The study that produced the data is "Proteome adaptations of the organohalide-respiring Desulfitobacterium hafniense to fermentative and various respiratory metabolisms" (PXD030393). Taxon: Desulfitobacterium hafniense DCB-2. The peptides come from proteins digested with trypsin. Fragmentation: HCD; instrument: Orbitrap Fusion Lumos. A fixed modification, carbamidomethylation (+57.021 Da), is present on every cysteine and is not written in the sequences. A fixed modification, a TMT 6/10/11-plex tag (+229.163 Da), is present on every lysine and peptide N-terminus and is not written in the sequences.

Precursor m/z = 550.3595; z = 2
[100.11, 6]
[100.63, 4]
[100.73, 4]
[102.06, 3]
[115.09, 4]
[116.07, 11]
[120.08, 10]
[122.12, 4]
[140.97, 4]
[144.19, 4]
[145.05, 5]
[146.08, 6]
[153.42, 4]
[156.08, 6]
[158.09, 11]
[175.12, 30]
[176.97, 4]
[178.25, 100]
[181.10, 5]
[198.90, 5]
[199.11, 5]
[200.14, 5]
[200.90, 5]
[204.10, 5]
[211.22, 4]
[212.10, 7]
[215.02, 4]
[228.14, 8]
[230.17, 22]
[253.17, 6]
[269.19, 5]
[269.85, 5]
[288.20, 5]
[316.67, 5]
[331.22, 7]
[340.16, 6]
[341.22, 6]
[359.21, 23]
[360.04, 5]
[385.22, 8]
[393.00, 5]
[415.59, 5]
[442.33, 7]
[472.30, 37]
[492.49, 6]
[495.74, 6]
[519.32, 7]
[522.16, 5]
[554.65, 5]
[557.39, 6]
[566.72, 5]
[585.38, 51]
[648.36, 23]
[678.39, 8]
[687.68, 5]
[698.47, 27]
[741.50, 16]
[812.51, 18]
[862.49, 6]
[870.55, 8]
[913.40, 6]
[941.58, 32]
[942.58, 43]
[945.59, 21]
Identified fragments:
ion	m/z
y1 +R	175.12
y2 +L	288.20
y6	741.50
b1 +E	359.21
b2 +L	472.30
b3 +L	585.38
b4 +I	698.47
b5 +N	812.51
y1-NH3	158.09
y3-NH3	385.22
a1	331.22
a3	557.39
int(LIN)	341.22
imm. E	102.06
whole tag	230.17
Sequences that fit:
* ELLINLR: 0.98
Mods: only the fixed ones | Chemical formula: C47[13C]4H91N12[15N]O13 | Theoretical neutral mass: 1098.6964 Da | Precursor error: +7.3 ppm | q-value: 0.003 | From protein: Abi family protein (Dhaf_4658, B8FXQ4) | Species: Desulfitobacterium hafniense